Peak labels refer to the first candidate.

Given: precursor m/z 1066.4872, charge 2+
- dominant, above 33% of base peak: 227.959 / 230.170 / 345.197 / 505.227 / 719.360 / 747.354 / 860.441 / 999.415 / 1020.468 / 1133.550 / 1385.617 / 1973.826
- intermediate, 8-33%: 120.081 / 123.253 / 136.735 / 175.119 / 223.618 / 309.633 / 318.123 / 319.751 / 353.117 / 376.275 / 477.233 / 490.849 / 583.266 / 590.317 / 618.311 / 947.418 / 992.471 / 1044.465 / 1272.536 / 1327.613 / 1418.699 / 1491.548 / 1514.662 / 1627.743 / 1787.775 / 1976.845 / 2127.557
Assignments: y1 +R = 175.119; y4 +FTC(cam) = 583.266; y8 = 999.415; y10 +C(cam)L = 1272.536; y11 +L = 1385.617; y12 +E = 1514.662; y13 +L = 1627.743; y14 +C(cam) = 1787.775; b1 +(tmt)-D = 345.197; b2 +C(cam) = 505.227; b3 +L = 618.311; b4 +E = 747.354; b5 +L = 860.441; b6 +C(cam) = 1020.468; b7 +L = 1133.550; y2-NH3 = 318.123; a2 = 477.233; a3 = 590.317; a4 = 719.360; a6 = 992.471; imm F = 120.081; tag ion = 230.170
Best hit: (tmt)-DC(cam)LELC(cam)LGETEFTC(cam)R [50%]; alternatively (tmt)-DC(cam)IELC(cam)LGETEFTC(cam)R [50%]
These differ only by I and L, which have the same mass.

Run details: Species: Drosophila melanogaster. Experimental condition: material: embryos; time: 18-24 h after egg laying; extract: anti-HA immunoprecipitation; mixed conditions: BRWD3-HA IP and Oregon-R control IP, 3 replicates each. Enzymatic digestion was performed using trypsin. Instrument and fragmentation method: Orbitrap Fusion, HCD.